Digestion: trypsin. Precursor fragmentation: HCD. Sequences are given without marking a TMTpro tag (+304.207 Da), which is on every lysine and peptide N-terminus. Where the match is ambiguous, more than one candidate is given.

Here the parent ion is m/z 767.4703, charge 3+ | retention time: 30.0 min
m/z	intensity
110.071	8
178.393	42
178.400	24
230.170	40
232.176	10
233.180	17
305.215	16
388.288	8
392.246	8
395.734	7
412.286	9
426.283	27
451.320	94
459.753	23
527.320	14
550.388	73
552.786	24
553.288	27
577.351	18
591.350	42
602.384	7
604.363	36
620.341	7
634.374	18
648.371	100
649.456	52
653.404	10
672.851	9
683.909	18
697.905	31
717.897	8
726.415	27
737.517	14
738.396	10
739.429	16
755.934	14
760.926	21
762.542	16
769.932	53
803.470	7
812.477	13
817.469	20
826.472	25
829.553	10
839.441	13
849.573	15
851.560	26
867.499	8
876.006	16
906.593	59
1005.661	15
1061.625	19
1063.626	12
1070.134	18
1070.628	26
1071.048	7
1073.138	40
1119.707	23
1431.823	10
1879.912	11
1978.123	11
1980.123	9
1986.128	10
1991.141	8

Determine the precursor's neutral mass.
Computed: 2299.389 Da. Method: (m/z − 1.00728) × 3.

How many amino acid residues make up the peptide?
The peptide is 12 residues long.

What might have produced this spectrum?
KNW(ox)QNVGSLVVK - 0.90

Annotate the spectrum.
intact tag at 305.215 | b2++ at 426.283 | y1 at 451.320 | b3++ at 527.320 | y2 at 550.388 | b4++ at 591.350 | b5++ at 648.371 | y3 at 649.456 | b6++ at 697.905 | b7-NH3++ at 717.897 | b7++ at 726.415 | b1 at 737.517 | b8-H2O++ at 760.926 | y4 at 762.542 | b8++ at 769.932 | b9-H2O++ at 817.469 | b9++ at 826.472 | y5 at 849.573 | b2 at 851.560 | b10-NH3++ at 867.499 | b10++ at 876.006 | y6 at 906.593 | y7 at 1005.661 | y8 at 1119.707 | y10-H2O at 1431.823